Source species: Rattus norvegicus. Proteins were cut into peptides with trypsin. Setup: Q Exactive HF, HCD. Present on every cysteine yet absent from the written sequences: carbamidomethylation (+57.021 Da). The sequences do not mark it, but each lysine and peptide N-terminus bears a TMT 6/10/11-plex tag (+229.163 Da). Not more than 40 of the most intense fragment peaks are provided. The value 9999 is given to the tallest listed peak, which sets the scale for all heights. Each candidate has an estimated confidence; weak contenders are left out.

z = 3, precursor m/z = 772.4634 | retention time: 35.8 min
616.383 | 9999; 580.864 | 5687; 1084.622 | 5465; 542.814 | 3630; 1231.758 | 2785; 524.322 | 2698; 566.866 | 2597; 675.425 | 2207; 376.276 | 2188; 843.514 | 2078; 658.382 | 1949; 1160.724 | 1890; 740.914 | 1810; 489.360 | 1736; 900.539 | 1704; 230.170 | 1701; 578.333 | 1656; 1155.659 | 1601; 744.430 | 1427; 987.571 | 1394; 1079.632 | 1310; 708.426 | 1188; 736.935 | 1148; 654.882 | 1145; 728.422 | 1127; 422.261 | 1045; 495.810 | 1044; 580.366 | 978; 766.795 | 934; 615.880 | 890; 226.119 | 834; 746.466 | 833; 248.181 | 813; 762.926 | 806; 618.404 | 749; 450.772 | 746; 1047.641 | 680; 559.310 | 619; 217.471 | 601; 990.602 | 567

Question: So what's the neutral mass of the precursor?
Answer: The m/z less the proton mass (1.00728), all multiplied by 3, is 2314.368 Da.

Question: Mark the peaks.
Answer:
m/z 226.12: int GPA
m/z 230.17: tag ion
m/z 376.28: y1
m/z 422.26: y6++
m/z 450.77: y7++
m/z 489.36: y2
m/z 495.81: b4++
m/z 524.32: b5++
m/z 542.81: y9++
m/z 578.33: y10++
m/z 580.86: b6++
m/z 616.38: b7++
m/z 618.40: y3
m/z 675.43: y4
m/z 708.43: b9++
m/z 728.42: b10-NH3++
m/z 736.94: b10++
m/z 746.47: y5
m/z 766.80: precursor-NH3+++
m/z 843.51: y6
m/z 900.54: y7
m/z 987.57: y8
m/z 1047.64: b5
m/z 1084.62: y9
m/z 1155.66: y10
m/z 1160.72: b6
m/z 1231.76: b7

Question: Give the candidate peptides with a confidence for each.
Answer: KFQQGIAPSGPAGELK - 99%

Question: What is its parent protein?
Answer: Nucleobindin-2 (Nucb2, Q9JI85), residues 400 to 415.

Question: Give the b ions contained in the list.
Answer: b4, b5, b6, b7, b9 and b10.